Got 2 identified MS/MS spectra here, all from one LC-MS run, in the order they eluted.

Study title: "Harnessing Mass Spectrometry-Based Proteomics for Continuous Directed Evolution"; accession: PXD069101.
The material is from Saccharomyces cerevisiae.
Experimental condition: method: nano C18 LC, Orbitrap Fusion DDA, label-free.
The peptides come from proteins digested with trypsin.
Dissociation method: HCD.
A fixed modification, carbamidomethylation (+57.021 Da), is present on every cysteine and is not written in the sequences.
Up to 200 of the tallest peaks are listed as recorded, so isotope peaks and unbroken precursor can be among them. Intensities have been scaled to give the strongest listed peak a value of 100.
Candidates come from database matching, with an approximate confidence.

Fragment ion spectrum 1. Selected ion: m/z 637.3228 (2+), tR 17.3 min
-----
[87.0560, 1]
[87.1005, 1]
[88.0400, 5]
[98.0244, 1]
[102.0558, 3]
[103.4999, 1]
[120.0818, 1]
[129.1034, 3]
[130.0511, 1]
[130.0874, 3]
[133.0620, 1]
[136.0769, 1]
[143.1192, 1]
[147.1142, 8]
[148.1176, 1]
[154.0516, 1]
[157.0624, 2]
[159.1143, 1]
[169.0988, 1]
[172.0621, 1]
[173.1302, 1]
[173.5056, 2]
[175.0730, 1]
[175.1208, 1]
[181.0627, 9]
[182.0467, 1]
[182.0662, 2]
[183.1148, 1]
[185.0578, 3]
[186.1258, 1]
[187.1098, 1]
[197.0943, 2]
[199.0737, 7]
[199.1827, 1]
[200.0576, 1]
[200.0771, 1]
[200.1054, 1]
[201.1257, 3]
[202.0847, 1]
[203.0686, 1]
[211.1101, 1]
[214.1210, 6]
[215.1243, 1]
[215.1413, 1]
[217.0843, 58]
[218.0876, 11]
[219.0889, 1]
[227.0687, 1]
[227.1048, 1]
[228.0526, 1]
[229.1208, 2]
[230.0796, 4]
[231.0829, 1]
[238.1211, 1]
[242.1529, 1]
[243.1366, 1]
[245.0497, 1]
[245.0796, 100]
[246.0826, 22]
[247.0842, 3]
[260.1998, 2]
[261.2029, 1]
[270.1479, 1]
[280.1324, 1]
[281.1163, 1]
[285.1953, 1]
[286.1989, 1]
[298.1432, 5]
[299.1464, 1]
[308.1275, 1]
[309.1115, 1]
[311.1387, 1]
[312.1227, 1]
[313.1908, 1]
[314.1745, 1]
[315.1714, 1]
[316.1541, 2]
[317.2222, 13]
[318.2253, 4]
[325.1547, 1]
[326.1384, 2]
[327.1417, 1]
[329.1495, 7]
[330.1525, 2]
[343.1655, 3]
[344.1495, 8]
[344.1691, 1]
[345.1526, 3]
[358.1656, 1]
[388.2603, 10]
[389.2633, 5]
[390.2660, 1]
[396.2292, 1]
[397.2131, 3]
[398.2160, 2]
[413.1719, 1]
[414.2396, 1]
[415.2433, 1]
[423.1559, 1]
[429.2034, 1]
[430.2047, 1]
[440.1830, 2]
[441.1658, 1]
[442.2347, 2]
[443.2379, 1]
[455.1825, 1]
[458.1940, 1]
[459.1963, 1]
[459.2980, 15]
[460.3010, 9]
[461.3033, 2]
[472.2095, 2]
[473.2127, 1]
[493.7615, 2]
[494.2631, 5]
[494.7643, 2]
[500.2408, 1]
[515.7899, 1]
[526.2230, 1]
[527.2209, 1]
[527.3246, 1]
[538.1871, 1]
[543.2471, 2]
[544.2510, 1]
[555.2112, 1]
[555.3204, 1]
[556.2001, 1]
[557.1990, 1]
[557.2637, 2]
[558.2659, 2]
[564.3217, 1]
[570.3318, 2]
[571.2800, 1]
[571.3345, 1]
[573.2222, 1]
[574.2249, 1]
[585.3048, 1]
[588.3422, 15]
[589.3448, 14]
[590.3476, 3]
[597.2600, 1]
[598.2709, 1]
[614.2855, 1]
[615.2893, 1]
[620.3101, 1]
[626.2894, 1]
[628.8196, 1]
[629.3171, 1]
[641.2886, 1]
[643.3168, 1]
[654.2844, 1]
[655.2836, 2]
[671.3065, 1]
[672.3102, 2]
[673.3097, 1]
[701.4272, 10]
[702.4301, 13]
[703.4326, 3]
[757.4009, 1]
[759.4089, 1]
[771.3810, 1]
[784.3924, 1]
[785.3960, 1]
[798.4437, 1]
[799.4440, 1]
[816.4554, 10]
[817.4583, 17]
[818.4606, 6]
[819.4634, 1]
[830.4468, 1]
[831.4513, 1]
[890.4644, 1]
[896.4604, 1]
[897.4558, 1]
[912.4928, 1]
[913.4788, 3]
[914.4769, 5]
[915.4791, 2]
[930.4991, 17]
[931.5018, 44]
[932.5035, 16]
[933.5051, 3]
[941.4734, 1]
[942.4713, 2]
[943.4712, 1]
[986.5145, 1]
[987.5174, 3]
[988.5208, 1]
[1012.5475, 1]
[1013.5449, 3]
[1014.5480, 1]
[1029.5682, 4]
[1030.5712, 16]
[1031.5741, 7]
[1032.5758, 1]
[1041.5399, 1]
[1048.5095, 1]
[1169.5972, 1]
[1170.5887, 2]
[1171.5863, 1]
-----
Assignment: DEVNDLEAAGIK, near certain
Cleavages seen: 10 of 11; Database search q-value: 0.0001
Peaks accounted for: 87.0560 [imm(N)], 88.0400 [a1], 102.0558 [imm(E)], 129.1034 [y1-H2O], 130.0874 [y1-NH3], 147.1142 [y1], 148.1176 [y1 isotope], 186.1258 [VN-CO internal], 200.1054 [AAG internal], 201.1257 [EV-CO internal], 202.0847 [ND-CO internal], 211.1101 [EV-H2O internal], 214.1210 [VN internal], 215.1243 [VN internal isotope], 215.1413 [LE-CO internal], 217.0843 [a2], 218.0876 [a2 isotope], 219.0889 [a2 2nd isotope], 227.0687 [b2-H2O], 229.1208 [EV internal], 230.0796 [ND internal], 231.0829 [ND internal isotope], 242.1529 [AGI internal], 243.1366 [LE internal], 245.0796 [b2], 246.0826 [b2 isotope], 247.0842 [b2 2nd isotope], 260.1998 [y2], 261.2029 [y2 isotope], 313.1908 [AAGI internal], 314.1745 [LEA internal], 316.1541 [a3], 317.2222 [y3], 318.2253 [y3 isotope], 325.1547 [EVN-H2O internal], 326.1384 [b3-H2O], 327.1417 [b3-H2O isotope], 329.1495 [VND internal], 330.1525 [VND internal isotope], 343.1655 [EVN internal], 344.1495 [b3], 344.1691 [EVN internal isotope], 345.1526 [b3 isotope], 358.1656 [DLE internal], 388.2603 [y4], 389.2633 [y4 isotope], 390.2660 [y4 2nd isotope], 429.2034 [DLEA internal], 430.2047 [DLEA internal isotope], 440.1830 [b4-H2O], 441.1658 [b4-NH3], 442.2347 [VNDL internal], 443.2379 [VNDL internal isotope], 458.1940 [b4], 459.1963 [b4 isotope], 459.2980 [y5], 460.3010 [y5 isotope], 461.3033 [y5 2nd isotope], 472.2095 [NDLE internal], 473.2127 [NDLE internal isotope], 555.2112 [b5-H2O], 556.2001 [b5-NH3], 557.1990 [b5-NH3 isotope], 570.3318 [y6-H2O], 571.3345 [y6-H2O isotope], 573.2222 [b5], 588.3422 [y6], 701.4272 [y7], 798.4437 [y8-H2O], 816.4554 [y8], 912.4928 [y9-H2O], 913.4788 [y9-NH3], 930.4991 [y9], 1012.5475 [y10-NH3], 1029.5682 [y10]

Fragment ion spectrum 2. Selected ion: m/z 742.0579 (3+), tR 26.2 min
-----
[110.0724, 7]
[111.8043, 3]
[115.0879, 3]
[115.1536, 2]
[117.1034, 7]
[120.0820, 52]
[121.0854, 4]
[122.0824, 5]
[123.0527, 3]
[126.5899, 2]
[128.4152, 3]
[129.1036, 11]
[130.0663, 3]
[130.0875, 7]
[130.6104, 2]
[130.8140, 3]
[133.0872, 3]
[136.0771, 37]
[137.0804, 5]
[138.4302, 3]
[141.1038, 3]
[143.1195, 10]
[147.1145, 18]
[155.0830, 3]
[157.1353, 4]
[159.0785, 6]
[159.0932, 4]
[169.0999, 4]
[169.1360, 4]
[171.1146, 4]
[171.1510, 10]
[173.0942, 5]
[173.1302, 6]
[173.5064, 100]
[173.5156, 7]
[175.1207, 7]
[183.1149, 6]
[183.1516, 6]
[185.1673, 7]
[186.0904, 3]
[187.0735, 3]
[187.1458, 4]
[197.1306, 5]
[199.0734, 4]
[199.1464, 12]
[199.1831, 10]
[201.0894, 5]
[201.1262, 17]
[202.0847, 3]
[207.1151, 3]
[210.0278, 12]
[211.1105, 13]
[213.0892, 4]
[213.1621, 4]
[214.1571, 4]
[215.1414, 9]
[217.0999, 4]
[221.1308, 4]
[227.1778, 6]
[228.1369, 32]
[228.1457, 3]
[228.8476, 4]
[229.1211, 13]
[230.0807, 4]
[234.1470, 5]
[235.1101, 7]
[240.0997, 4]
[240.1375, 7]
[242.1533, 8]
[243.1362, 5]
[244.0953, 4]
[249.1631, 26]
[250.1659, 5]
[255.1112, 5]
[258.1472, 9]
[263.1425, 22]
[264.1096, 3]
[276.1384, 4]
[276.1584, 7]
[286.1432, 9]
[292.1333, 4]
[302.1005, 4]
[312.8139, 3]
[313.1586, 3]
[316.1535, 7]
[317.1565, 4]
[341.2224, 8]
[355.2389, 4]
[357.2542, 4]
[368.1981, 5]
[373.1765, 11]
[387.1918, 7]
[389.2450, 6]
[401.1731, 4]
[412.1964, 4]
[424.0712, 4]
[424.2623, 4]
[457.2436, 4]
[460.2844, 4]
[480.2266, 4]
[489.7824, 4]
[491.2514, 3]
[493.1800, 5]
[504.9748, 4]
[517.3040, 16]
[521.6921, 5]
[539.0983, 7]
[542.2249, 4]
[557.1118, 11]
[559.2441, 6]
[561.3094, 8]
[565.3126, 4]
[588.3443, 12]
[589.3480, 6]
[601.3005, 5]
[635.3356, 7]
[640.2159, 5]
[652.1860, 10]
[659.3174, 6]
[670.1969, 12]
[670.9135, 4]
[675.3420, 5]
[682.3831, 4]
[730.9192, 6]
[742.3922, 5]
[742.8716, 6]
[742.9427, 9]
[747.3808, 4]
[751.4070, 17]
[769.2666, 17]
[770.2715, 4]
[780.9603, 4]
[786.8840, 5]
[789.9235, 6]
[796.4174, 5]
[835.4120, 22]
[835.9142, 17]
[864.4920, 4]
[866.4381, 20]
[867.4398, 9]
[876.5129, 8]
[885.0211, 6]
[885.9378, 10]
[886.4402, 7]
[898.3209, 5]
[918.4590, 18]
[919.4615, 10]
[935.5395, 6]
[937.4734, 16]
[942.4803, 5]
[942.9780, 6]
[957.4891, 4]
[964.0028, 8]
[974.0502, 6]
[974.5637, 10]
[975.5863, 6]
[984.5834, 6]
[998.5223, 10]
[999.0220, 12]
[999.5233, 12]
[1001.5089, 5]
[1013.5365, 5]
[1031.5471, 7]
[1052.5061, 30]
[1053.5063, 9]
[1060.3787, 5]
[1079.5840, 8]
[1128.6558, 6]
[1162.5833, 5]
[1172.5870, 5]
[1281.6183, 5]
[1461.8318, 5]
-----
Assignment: VQLLTPCLHMLPADHFGFK, near certain
Cleavages seen: 10 of 18; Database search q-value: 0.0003
Peaks accounted for: 110.0724 [imm(H)], 120.0820 [imm(F)], 121.0854 [imm(F) isotope], 129.1036 [y1-H2O], 130.0875 [y1-NH3], 147.1145 [y1], 211.1105 [b2-NH3], 228.1369 [b2], 341.2224 [b3], 355.2389 [QLL internal], 542.2249 [CLHM internal], 635.3356 [y5], 786.8840 [y13²⁺], 835.4120 [y14²⁺], 835.9142 [y14²⁺ isotope], 885.9378 [y15²⁺], 886.4402 [y15²⁺ isotope], 918.4590 [y8], 919.4615 [y8 isotope], 942.4803 [y16²⁺], 942.9780 [y16²⁺ isotope], 957.4891 [b17-NH3²⁺], 1013.5365 [y9-H2O], 1031.5471 [y9], 1162.5833 [y10]